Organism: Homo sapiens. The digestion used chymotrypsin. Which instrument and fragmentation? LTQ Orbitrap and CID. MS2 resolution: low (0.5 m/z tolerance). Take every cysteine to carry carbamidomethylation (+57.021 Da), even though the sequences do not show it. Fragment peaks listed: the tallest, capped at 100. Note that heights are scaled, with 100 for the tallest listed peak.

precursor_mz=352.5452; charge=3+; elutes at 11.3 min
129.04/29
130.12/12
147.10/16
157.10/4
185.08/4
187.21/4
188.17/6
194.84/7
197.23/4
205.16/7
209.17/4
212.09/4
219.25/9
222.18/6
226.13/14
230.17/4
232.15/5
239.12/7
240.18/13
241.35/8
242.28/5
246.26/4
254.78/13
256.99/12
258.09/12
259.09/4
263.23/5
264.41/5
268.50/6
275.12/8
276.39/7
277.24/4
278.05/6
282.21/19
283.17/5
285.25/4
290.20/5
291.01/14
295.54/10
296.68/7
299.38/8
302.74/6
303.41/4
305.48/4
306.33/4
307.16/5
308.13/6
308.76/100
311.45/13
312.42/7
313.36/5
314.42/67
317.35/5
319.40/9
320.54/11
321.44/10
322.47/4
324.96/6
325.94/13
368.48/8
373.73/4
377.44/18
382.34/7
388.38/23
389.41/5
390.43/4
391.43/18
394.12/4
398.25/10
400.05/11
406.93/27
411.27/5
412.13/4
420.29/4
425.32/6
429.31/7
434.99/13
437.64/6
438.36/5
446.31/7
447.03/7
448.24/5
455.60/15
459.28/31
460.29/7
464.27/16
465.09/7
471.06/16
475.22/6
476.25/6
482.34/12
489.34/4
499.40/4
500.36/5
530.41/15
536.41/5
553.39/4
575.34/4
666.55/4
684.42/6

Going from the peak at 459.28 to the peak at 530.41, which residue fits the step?
gap=71.13; residue=alanine (A); residue mass=71.04

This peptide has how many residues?
Residue count: 10.

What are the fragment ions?
147.10 -> y1 +K; 275.12 -> y2 +Q; 388.38 -> y3 +I; 459.28 -> y4 +A; 530.41 -> y5 +A; 314.42 -> y6²⁺ +P; 684.42 -> y7 +G; 406.93 -> y8²⁺ +K; 471.06 -> y9²⁺ +K; 429.31 -> b4; 299.38 -> b6²⁺ +PA; 391.43 -> b8²⁺ +AI; 455.60 -> b9²⁺ +Q; 226.13 -> b2-H2O; 254.78 -> b5-H2O²⁺; 325.94 -> b7-H2O²⁺; 389.41 -> y3+i; 460.29 -> y4+i

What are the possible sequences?
DKKGPAAIQK 99%